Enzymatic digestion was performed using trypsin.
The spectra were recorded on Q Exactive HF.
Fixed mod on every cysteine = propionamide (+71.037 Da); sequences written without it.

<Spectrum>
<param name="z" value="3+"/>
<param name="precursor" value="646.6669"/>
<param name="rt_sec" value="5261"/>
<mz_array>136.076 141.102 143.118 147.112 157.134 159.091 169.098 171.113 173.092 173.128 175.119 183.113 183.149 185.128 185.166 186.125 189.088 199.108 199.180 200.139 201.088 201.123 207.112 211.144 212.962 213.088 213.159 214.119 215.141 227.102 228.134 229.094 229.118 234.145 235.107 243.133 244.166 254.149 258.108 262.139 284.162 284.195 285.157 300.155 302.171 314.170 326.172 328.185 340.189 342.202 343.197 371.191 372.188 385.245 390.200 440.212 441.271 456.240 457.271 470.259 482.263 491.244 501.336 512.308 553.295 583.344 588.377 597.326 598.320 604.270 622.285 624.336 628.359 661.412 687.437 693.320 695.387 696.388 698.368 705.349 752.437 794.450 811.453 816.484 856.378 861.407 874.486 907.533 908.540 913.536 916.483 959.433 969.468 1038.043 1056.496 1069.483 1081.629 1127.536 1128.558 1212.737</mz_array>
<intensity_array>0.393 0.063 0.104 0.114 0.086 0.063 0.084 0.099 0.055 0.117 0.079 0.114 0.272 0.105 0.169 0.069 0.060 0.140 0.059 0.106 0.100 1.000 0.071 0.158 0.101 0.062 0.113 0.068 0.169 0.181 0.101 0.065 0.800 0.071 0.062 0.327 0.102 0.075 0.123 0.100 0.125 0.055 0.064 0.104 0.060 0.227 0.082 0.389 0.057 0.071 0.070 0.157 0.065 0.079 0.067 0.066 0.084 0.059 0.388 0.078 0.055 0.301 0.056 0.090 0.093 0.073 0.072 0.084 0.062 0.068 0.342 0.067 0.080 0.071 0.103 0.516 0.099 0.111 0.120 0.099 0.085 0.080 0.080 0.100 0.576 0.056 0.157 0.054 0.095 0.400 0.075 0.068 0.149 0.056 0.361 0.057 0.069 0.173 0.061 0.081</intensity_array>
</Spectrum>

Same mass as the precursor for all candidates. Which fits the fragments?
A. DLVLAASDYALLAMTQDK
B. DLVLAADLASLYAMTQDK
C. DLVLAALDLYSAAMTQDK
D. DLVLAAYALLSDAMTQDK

B.

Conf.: 0.99
Peak identities: imm. Y = 136.076, y1 = 147.112, LA-CO internal = 157.134, LA internal = 185.128, LV-CO internal = 185.166, a2 = 201.123, YA-CO internal = 207.112, LV internal = 213.159, b2 = 229.118, YA internal = 235.107, AAD internal = 258.108, y2 = 262.139, VLA internal = 284.195, ADL internal = 300.155, b3 = 328.185, LAAD internal = 371.191, y3-H2O = 372.188, LASL internal = 385.245, y3 = 390.200, b4 = 441.271, y4 = 491.244, b5 = 512.308, b6 = 583.344, y5-H2O = 604.270, y5 = 622.285, y6 = 693.320, b7 = 698.368, b8 = 811.453, y7 = 856.378, y8 = 969.468, y9 = 1056.496, y10 = 1127.536